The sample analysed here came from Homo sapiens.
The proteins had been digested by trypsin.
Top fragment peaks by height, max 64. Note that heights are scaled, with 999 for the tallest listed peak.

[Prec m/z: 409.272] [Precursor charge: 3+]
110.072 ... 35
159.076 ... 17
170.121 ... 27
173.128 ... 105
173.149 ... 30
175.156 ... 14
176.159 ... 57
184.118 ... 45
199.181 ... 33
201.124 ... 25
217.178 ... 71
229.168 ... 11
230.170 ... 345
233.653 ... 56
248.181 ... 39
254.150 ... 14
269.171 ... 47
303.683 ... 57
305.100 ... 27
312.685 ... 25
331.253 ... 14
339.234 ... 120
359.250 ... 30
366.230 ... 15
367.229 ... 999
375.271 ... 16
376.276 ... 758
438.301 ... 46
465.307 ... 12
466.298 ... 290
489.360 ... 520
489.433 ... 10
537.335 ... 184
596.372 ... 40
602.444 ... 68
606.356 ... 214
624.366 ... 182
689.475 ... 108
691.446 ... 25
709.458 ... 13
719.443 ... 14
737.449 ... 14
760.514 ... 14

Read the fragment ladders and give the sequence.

Precursor at m/z 409.272 and 3+, hence neutral mass 1224.794 Da.

y ions read from the C-terminal end; the starting point is water plus a proton (19.018):
y1 376.276: +357.258 = K(+229.16)
y2 489.360: +113.084 = L/I
y3 602.444: +113.084 = L/I
y4 689.475: +87.031 = S
y5 760.514: +71.039 = A
How far from the last y ion to MH+? 465.29 = perhaps H + V, after taking off the terminal +229.16 (order unknown)

Beginning at a proton (1.007), read the b ions from the N-terminus:
b1 367.229: +366.222 = H with the terminal +229.16
b2 466.298: +99.069 = V
b3 537.335: +71.037 = A
b4 624.366: +87.031 = S
b5 737.449: +113.083 = L/I
From the last b ion to the whole peptide (MH+, less water): 470.34 = perhaps K(+229.16) + L/I (order unknown)

The matching sequence is (+229.16)-HVASLIK(+229.16), which has a calculated mass of 1224.796 Da. The masses do not tell L from I, so that choice is not read from the ladders.

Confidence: firm, 99%
Interpreted peaks:
imm(H)	110.07
internal-AS	159.08
internal-SL-CO	173.13
b1^2	184.12
internal-SL	201.12
tag ion	230.17
b2^2	233.65
b3^2	269.17
b4-H2O^2	303.68
b4^2	312.69
a1	339.23
y1-NH3	359.25
b1	367.23
y1	376.28
a2	438.30
b2	466.30
y2	489.36
b3	537.34
a4	596.37
y3	602.44
b4-H2O	606.36
b4	624.37
y4	689.48
a5	709.46
b5-H2O	719.44
b5	737.45
y5	760.51